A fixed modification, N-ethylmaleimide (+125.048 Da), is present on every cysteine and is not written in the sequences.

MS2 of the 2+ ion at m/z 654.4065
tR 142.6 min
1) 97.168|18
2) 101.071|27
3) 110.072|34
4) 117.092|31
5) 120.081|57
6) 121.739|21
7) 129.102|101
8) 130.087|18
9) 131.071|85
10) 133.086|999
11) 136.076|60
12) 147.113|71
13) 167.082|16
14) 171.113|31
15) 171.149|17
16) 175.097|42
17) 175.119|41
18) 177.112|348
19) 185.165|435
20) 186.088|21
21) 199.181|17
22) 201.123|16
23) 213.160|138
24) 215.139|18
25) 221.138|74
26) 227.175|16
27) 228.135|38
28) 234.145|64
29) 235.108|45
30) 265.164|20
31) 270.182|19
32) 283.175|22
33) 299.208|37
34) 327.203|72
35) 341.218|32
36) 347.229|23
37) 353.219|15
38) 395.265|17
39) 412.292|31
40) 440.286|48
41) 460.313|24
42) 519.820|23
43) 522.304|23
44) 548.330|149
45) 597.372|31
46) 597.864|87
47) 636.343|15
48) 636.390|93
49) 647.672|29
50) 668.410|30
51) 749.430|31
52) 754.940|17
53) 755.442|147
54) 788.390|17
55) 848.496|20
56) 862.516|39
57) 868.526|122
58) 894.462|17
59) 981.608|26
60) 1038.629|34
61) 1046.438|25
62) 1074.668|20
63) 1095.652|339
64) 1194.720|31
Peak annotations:
110.072: immonium H
129.102: y1-H2O
130.087: y1-NH3
147.113: y1
171.113: GL internal
185.165: a2
199.181: LL-CO internal
201.123: LS internal
213.160: b2
227.175: LL internal
228.135: GGL internal
234.145: y2
270.182: b3
299.208: a4
327.203: b4
341.218: GGLL internal
347.229: y3
412.292: a5
440.286: b5
460.313: y4
519.820: y10 2+
548.330: y11 2+
597.372: y5
597.864: y12 2+
668.410: y6
755.442: y7
848.496: b9
868.526: y8
981.608: y9
1038.629: y10
1074.668: b11
1095.652: y11
1194.720: y12
Best match: IVGGLLSAHLLSK, probability 99%
Cleavages seen: 12 of 12
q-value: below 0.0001
Taxon: Drosophila melanogaster
Measured neutral mass: 1306.798 Da

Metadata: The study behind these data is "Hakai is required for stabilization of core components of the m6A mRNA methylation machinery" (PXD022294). In terms of species, the sample is from Drosophila melanogaster. The sample: strain: S2R+; material: cells; genotype: control knockdown (lacZ dsRNA). Digestion: trypsin. Mass spectrometer: Q Exactive Plus. Fragmentation method: HCD.